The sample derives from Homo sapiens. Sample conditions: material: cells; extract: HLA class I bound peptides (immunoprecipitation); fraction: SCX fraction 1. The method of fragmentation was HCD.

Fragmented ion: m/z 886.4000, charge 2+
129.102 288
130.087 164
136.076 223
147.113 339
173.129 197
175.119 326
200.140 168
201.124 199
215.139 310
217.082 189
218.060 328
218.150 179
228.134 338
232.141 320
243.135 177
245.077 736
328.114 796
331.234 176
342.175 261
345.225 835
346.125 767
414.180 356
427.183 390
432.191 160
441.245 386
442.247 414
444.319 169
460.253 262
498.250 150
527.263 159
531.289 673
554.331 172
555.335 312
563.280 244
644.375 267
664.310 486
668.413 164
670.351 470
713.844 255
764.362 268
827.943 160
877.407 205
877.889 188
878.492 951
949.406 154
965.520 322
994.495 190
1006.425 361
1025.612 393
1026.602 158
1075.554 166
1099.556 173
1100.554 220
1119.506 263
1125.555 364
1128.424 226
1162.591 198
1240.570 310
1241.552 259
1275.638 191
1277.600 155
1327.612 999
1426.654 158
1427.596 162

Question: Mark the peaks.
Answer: 173.129 internal TV-28; 175.119 y(1); 201.124 internal TV; 217.082 a(2); 232.141 y(2); 245.077 b(2); 328.114 b(3)-18; 345.225 y(3); 346.125 b(3); 427.183 b(4)-18; 460.253 y(4); 531.289 y(5); 563.280 y(10)^2; 644.375 y(6); 664.310 y(12)^2; 713.844 y(13)^2; 764.362 y(14)^2; 877.407 parent-18^2; 877.889 parent-17^2; 878.492 y(8); 965.520 y(9); 1125.555 y(10); 1128.424 b(10); 1240.570 y(11); 1327.612 y(12); 1427.596 b(13)

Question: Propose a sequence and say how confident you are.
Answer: DETVSDC[Carbamidomethyl]SPHIAN[Deamidated]IGR (prob. 99%)